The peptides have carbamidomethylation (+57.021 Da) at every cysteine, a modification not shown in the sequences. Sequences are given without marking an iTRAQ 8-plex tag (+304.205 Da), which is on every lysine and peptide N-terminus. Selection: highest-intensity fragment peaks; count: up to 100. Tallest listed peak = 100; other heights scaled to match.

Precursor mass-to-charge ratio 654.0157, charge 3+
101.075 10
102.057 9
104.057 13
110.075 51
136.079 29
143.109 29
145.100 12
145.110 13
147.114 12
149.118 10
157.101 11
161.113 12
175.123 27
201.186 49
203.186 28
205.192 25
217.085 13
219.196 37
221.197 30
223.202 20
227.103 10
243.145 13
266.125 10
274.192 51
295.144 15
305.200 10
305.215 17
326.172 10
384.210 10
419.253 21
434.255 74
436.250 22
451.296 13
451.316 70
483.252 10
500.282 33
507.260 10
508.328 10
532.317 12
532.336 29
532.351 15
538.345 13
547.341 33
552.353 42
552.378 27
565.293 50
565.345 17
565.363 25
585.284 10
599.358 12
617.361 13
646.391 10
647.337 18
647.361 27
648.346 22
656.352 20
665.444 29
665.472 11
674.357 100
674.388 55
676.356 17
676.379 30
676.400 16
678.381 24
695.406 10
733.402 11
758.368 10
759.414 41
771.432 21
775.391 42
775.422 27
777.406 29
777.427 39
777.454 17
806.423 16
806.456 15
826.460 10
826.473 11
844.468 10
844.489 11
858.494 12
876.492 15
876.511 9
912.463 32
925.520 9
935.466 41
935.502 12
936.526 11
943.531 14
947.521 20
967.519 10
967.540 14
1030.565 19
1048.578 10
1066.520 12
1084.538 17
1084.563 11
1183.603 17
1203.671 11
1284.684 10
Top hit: ELETVATHQFPEVR (prob. 0.99)
PTMs: only the fixed ones; Molecular formula: C80[13C]7H138N23[15N]O27; Bonds covered: 11 of 13; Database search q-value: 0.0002; Source protein: Nicalin (NCLN, A0ABI8ARF0); Position in protein: 340-353; Residues the ladder does not order: P11-E12, V13-R14
Annotated peaks: y2 274.19; int(PEV) 326.17; b1 434.26; y4-17 483.25; y4 500.28; y8(2+) 507.26; b2 547.34; y5 647.36; parent-17(3+) 648.35; b3 676.38; y6-17 758.37; b4-18 759.41; y6 775.42; b4 777.43; b5-18 858.49; b5 876.49; y7 912.46; b6 947.52; b7-18 1030.57; b7 1048.58; y9 1084.56; y10 1183.60; y11 1284.68

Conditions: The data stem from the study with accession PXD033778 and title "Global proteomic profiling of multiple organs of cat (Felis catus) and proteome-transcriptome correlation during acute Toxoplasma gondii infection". Sample species: Felis catus. Recorded for this sample: time: 7 days post-infection. The protease here was trypsin. Which instrument? TripleTOF 5600.